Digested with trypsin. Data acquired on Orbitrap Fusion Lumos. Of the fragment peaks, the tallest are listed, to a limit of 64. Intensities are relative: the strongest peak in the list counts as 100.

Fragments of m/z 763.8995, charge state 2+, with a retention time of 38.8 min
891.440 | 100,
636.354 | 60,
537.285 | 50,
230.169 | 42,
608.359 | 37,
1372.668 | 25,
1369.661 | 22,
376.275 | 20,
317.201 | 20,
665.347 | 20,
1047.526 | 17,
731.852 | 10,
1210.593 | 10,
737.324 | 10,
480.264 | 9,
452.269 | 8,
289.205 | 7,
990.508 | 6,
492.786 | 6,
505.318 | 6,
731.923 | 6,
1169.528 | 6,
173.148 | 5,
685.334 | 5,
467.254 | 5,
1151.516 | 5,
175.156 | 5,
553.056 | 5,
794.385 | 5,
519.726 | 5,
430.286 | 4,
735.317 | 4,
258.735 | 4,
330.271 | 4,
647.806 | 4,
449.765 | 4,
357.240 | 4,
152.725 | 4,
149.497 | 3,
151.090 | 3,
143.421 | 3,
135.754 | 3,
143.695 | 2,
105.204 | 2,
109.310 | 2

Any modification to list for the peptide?
Yes, it bears a TMT 6/10/11-plex tag on the N-terminus, carbamidomethylation on C7 and a TMT 6/10/11-plex tag on K9.

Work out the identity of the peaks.
376.275,y1 +K(tmt)
505.318,y2 +E
665.347,y3 +C(cam)
794.385,y4 +E
891.440,y5 +P
990.508,y6 +V
1047.526,y7 +G
1210.593,y8 +Y
317.201,b1 +(tmt)-S
480.264,b2 +Y
537.285,b3 +G
636.354,b4 +V
1151.516,b8
289.205,a1
452.269,a2
608.359,a4
230.169,cleaved tag

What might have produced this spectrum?
#1 (tmt)-SYGVPEC(cam)EK(tmt) | 99%

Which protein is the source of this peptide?
Aminopeptidase N (ANPEP, P79171), residues 763 to 771.

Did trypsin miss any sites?
No.

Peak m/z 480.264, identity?
For m/z 480.264, the assignment is b2: the first 2 residues (SY), charge 1+.

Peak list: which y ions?
y1, y2, y3, y4, y5, y6, y7 and y8.